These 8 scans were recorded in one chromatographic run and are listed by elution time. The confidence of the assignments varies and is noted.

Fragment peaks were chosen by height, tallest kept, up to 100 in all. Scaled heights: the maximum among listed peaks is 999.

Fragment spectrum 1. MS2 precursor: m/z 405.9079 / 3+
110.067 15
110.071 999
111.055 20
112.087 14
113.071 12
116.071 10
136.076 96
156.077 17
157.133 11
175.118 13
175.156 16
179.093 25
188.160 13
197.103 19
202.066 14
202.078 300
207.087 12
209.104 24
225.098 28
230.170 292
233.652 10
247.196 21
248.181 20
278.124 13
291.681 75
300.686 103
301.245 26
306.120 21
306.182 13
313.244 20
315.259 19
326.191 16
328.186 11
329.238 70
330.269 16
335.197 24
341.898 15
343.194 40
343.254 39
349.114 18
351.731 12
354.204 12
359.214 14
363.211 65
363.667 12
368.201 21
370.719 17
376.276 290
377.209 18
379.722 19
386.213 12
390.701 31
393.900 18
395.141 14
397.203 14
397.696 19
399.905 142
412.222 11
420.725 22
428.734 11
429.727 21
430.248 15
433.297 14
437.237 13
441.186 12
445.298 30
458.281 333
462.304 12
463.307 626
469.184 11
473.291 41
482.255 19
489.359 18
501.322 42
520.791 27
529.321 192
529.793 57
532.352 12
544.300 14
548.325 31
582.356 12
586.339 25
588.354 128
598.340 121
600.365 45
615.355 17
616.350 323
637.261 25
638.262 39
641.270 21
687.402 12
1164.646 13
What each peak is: y1 +K[TMT6plex] (376.276), y2 +S (463.307), y3 +H (600.365), y3(2+) (300.686), y4 +S (687.402), y5(2+) +A (379.722), y6(2+) +D (437.237), b1 +[TMT6plex]-L (343.254), b2 +D (458.281), b3 +A (529.321), b4 +S (616.350), b5(2+) +H (377.209), b6(2+) +S (420.725), y2-H2O (445.298), y3-H2O (582.356), y3-H2O(2+) (291.681), y4-H2O(2+) (335.197), y5-H2O(2+) (370.719), b4-H2O (598.340), b5-H2O(2+) (368.201), a1 (315.259), a3 (501.322), a4 (588.354), parent-H2O(3+) (399.905), internal SH-CO (197.103), internal SH-H2O (207.087), internal SH (225.098), imm H (110.071), intact tag (230.170)
Top candidate: [TMT6plex]-LDASHSK[TMT6plex] - 0.95
Modified residues: a TMT 6/10/11-plex tag on the N-terminus and a TMT 6/10/11-plex tag on K7
Formula: C47[13C]8H92N12[15N]2O16
Precursor error: -0.5 ppm
Matched intensity: 71%
Specificity: one end was not made by the enzyme
Residues the ladder does not order: none

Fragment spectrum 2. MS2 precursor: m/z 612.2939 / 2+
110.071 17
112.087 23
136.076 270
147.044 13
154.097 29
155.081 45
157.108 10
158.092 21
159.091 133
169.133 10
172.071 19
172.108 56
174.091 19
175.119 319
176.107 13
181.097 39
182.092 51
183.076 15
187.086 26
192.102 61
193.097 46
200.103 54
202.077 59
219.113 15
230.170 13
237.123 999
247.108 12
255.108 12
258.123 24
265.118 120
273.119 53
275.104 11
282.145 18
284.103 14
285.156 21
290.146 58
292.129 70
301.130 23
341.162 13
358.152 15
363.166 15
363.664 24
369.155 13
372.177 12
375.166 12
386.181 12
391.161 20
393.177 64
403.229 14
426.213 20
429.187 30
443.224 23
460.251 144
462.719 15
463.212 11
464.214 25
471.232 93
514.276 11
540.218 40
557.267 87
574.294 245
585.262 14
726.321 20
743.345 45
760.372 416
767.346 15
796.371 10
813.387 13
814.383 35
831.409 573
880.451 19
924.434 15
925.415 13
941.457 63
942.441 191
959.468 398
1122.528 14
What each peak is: y1 +R (175.119), y2 +D (290.146), y3 +I (403.229), y4 +G (460.251), y5 +N (574.294), y6 +W (760.372), y7 +A (831.409), y8 +Q (959.468), y9 +Y (1122.528), b2 +TY (265.118), b3 +Q (393.177), b4 +A (464.214), y1-H2O (157.108), y1-NH3 (158.092), y2-NH3 (273.119), y4-NH3 (443.224), y5-NH3 (557.267), y6-NH3 (743.345), y6-NH3(2+) (372.177), y7-NH3 (814.383), y8-H2O (941.457), y8-NH3 (942.441), y8-H2O(2+) (471.232), b2-H2O (247.108), b3-H2O (375.166), a2 (237.123), internal NG (172.071), internal QA-CO (172.108), internal QA (200.103), internal AW (258.123), internal NGI (285.156), internal YQ (292.129), internal WN (301.130), internal WNG (358.152), internal YQA (363.166), internal QAW (386.181), internal AWNG (429.187), imm R-NH3 (112.087), imm Y (136.076), imm W (159.091)
Top candidate: TYQAWNGIDR - 0.99
Modified residues: none
Formula: C54H78N16O17
Precursor error: +0.1 ppm
Matched intensity: 86%
Residues the ladder does not order: none

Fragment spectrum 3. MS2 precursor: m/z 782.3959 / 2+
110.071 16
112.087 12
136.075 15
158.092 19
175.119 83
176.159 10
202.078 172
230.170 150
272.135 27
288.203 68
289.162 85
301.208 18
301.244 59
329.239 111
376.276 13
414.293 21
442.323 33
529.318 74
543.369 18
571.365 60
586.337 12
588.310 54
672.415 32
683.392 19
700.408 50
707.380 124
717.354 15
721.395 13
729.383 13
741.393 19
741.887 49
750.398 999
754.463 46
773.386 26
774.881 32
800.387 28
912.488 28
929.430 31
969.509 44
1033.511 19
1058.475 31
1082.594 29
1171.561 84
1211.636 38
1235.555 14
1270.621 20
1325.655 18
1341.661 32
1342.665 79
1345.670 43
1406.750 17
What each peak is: y1 +R (175.119), y2 +N (289.162), y5 +GIE (588.310), y6 +Q[Deamidated] (717.354), y10 (1235.555), b1 +[TMT6plex]-V (329.239), b2 +L (442.323), b3 +E (571.365), b4 +E (700.408), b7 +M[Oxidation]Q[Deamidated]G (1033.511), y1-NH3 (158.092), y2-NH3 (272.135), y7-CH4SO (800.387), y8-CH4SO (929.430), y9-CH4SO (1058.475), y10-CH4SO (1171.561), b6-CH4SO (912.488), b7-CH4SO (969.509), b8-CH4SO (1082.594), b9-CH4SO (1211.636), a1 (301.244), a3 (543.369), a4 (672.415), parent-CH4SO(2+) (750.398), parent-H2O(2+) (773.386), imm R-NH3 (112.087), intact tag (230.170)
Top candidate: [TMT6plex]-VLEEM[Oxidation]Q[Deamidated]GIENR - 0.99
Modified residues: a TMT 6/10/11-plex tag on the N-terminus, oxidation on M5 and deamidation on Q6
Formula: C62[13C]4H111N16[15N]O24S
Precursor error: -2.6 ppm
Matched intensity: 70%
Protein: dITP/XTP pyrophosphatase (rdgB, A0AAD0YY68)
Residues the ladder does not order: I8-E9

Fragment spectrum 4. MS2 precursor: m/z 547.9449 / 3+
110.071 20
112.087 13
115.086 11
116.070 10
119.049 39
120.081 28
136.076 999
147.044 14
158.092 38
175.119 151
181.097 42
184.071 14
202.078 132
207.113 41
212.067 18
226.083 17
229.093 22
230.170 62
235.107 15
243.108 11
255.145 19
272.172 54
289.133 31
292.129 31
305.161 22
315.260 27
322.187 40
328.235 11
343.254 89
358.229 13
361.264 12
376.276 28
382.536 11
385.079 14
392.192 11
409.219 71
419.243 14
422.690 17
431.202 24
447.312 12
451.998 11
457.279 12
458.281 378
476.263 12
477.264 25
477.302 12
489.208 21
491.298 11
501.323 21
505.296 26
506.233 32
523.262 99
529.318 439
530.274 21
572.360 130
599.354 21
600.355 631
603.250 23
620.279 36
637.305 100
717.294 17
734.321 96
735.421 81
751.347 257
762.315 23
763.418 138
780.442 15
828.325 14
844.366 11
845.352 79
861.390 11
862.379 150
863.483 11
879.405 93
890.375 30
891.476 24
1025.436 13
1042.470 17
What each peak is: y1 +R (175.119), y2 +F (322.187), y3 +S (409.219), y4 +N (523.262), y5 +N (637.305), y6 +N (751.347), y7 +Q (879.405), y8 +Y (1042.470), b1 +[TMT6plex]-L (343.254), b2 +N[Deamidated] (458.281), b3 +A (529.318), b4 +A (600.355), b5 +Y (763.418), b6 +Q (891.476), y1-NH3 (158.092), y2-NH3 (305.161), y3-NH3 (392.192), y4-NH3 (506.233), y5-NH3 (620.279), y6-NH3 (734.321), y7-H2O (861.390), y7-NH3 (862.379), y7-H2O(2+) (431.202), y8-NH3 (1025.436), a1 (315.260), a3 (501.323), a4 (572.360), a5 (735.421), a6 (863.483), internal AY-CO (207.113), internal NN (229.093), internal AY (235.107), internal QN (243.108), internal YQ (292.129), imm R-NH3 (112.087), imm F (120.081), imm Y (136.076), intact tag (230.170)
Top candidate: [TMT6plex]-LN[Deamidated]AAYQNNNSFR - 0.99
Modified residues: a TMT 6/10/11-plex tag on the N-terminus and deamidation on N2
Formula: C68[13C]4H109N20[15N]O23
Precursor error: +1.2 ppm
Matched intensity: 83%
Protein: TonB-dependent siderophore receptor (EU348_12360, A0A411DNI3)
Residues the ladder does not order: none

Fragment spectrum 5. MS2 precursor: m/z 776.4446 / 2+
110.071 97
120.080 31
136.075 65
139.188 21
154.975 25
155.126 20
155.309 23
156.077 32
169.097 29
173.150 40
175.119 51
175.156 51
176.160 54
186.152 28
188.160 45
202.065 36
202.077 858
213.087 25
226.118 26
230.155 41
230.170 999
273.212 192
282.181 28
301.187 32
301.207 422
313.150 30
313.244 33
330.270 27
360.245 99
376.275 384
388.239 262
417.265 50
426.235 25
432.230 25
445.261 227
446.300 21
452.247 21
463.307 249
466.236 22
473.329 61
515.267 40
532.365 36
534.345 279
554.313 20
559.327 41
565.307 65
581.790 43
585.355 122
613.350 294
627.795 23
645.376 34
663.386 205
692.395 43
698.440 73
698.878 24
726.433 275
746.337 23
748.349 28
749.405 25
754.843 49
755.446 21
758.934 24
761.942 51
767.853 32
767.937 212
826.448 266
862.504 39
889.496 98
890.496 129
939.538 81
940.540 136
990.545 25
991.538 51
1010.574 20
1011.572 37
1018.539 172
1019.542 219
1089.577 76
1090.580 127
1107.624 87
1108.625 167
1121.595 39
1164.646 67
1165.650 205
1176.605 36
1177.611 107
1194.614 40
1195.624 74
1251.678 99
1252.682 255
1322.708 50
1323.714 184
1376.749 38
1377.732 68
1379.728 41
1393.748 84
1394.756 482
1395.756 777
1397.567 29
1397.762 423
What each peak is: y1 +K[TMT6plex] (376.275), y2 +S (463.307), y3 +A (534.345), y4 +E (663.386), y5 +Y (826.448), y6 +L (939.538), y7 +A (1010.574), y8 +P (1107.624), y8(2+) (554.313), y9 +G (1164.646), y10 +S (1251.678), b1 +[TMT6plex]-A (301.207), b2 +S (388.239), b3 +G (445.261), b5 +PA (613.350), b6 +L (726.433), b7 +Y (889.496), b8 +E (1018.539), b9 +A (1089.577), b10 +S (1176.605), y4-H2O (645.376), a1 (273.212), a2 (360.245), a3 (417.265), a5 (585.355), a6 (698.440), a8 (990.545), internal GPA (226.118), internal PAL (282.181), internal SGPA (313.150), imm Y (136.075), intact tag (230.170), b8 M+1 (1019.542)
Top candidate: [TMT6plex]-ASGPALYEASK[TMT6plex] - 0.99
Modified residues: a TMT 6/10/11-plex tag on the N-terminus and a TMT 6/10/11-plex tag on K11
Formula: C64[13C]8H116N14[15N]2O21
Precursor error: +2.3 ppm
Matched intensity: 48%
Specificity: one end was not made by the enzyme
Residues the ladder does not order: none

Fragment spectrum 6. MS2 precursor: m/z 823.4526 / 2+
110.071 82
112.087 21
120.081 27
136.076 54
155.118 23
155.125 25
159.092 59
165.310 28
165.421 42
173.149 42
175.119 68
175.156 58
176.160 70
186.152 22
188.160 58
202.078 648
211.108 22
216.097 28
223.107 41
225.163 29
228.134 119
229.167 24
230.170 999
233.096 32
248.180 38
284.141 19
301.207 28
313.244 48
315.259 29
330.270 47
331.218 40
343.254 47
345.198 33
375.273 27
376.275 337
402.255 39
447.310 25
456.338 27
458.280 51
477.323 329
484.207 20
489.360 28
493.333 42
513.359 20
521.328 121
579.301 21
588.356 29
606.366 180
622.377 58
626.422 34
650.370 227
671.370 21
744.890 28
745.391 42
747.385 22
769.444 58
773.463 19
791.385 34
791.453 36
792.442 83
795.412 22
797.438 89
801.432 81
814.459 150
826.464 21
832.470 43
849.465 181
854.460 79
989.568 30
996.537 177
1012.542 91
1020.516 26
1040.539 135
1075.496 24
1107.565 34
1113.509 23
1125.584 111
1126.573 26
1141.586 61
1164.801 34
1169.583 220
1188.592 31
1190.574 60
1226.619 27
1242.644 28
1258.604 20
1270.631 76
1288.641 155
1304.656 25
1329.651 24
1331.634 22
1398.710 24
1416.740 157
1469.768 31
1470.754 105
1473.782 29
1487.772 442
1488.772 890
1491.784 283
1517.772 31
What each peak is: y1 +K[TMT6plex] (376.275), y2 +T (477.323), y3 +E (606.366), y4 +W (792.442), y5 +G (849.465), y6 +F (996.537), y7 +E (1125.584), y8 +Y (1288.641), b2 +K[TMT6plex]Y (521.328), b3 +E (650.370), b4 +F (797.438), b5 +G (854.460), b6 +W (1040.539), b7 +E (1169.583), b8 +T (1270.631), y3-H2O (588.356), y7-H2O (1107.565), a1 (330.270), a2 (493.333), a3 (622.377), a4 (769.444), a5 (826.464), a6 (1012.542), a7 (1141.586), imm F (120.081), imm Y (136.076), imm W (159.092), intact tag (230.170)
Top candidate: K[TMT6plex]YEFGWETK[TMT6plex] - 0.95
Modified residues: a TMT 6/10/11-plex tag on K1 and a TMT 6/10/11-plex tag on K9
Formula: C73[13C]8H118N14[15N]2O20
Precursor error: -0.7 ppm
Matched intensity: 45%
Residues the ladder does not order: none

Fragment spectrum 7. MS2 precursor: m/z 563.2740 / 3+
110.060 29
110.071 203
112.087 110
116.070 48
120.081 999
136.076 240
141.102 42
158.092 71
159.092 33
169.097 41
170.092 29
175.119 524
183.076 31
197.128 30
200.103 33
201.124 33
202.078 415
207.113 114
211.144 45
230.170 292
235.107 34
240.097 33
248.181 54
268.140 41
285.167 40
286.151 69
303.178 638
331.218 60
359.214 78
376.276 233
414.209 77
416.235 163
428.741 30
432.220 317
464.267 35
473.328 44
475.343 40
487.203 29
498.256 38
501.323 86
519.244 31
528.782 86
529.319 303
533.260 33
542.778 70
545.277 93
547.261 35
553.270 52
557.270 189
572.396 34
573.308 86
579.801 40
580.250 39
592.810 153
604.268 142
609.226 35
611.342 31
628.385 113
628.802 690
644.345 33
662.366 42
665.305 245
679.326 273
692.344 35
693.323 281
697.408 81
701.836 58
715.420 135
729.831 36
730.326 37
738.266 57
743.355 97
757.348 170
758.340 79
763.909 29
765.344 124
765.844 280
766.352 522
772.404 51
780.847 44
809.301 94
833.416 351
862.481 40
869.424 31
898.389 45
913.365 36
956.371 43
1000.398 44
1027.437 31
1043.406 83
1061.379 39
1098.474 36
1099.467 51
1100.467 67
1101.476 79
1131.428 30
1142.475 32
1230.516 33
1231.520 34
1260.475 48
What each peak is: y1 +R (175.119), y2 +Q (303.178), y3 +E (432.220), y5 +GD (604.268), y8(2+) +FAE[Cation:Na] (487.203), y10(2+) +VS (580.250), y12(2+) +GI (665.305), b1 +[TMT6plex]-E (359.214), b2 +G (416.235), b3 +I (529.319), b4 +V (628.385), b5 +S (715.420), b6 +F (862.481), y1-NH3 (158.092), y2-H2O (285.167), y2-NH3 (286.151), y3-H2O (414.209), y6-NH3 (738.266), y7-NH3 (809.301), y8-NH3 (956.371), y9-NH3 (1043.406), y10-NH3 (1142.475), b5-H2O (697.408), a1 (331.218), a3 (501.323), parent-H2O(3+) (557.270), internal SF-CO (207.113), internal SF (235.107), imm R-NH3 (112.087), imm F (120.081), intact tag (230.170)
Top candidate: [TMT6plex]-EGIVSFAEGDEQR plus a sodium ion in place of a proton (+21.982 Da), site not determined - 0.90

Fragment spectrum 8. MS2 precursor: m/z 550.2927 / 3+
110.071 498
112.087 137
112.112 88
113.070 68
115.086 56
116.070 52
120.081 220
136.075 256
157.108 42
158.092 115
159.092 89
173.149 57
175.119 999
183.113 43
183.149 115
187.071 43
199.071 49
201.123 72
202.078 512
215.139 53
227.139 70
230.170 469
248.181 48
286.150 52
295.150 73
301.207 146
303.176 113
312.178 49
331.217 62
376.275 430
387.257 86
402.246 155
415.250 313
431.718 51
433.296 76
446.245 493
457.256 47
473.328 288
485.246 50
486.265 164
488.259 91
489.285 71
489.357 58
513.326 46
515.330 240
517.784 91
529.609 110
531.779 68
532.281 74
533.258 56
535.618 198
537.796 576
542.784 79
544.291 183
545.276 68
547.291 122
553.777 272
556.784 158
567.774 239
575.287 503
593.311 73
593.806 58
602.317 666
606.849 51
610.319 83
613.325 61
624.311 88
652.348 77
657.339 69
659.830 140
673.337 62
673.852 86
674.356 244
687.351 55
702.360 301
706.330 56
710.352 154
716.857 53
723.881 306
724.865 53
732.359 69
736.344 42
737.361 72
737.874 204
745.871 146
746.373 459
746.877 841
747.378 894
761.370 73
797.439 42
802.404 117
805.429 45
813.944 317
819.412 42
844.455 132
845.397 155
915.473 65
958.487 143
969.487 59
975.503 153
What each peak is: none made
Top candidate: none found

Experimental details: Sample species: Chryseobacterium sp. P567. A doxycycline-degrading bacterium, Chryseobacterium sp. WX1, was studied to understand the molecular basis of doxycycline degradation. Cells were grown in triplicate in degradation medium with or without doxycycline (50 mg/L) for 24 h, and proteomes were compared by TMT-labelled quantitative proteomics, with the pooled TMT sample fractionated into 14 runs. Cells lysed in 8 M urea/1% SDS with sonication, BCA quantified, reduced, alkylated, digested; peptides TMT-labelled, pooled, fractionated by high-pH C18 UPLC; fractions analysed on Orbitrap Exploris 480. Conditions of this sample: strain: WX1; material: cells; time: 24 h; medium: doxycycline degradation medium. The protein sample was treated with trypsin for digestion. Run on Orbitrap Exploris 480, fragmented with HCD.